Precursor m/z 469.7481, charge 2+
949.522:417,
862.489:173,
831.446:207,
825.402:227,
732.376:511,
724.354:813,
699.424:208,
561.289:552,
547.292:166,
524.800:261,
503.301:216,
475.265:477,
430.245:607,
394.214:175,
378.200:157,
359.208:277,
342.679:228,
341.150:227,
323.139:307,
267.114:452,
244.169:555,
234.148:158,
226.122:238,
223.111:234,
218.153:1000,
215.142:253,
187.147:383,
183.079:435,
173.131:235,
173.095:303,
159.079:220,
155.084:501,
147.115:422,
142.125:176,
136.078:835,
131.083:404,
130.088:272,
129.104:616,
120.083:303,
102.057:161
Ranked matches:
1. LTYMAPSR (confidence 99%)
PTMs: none | Calculated mass: 937.4691 Da | Error: +13.3 ppm | Bond coverage: 5 of 7 | Precursor neutral mass: 937.482 Da | Residues the ladder does not order: P6-R8
Fragment assignments: immonium Y at 136.078 | y6 at 724.354 | y4 at 430.245 | y5 at 561.289 | a2 at 187.147 | y3 at 359.208 | b2 at 215.142 | y7 at 825.402

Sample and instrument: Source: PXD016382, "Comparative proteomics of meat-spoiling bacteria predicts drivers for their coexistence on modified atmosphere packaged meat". Sample details: material: bacterial cells; medium: meat simulation medium; time: exponential growth phase. Cleaved with trypsin. Run on Q Exactive HF-X, fragmented with HCD.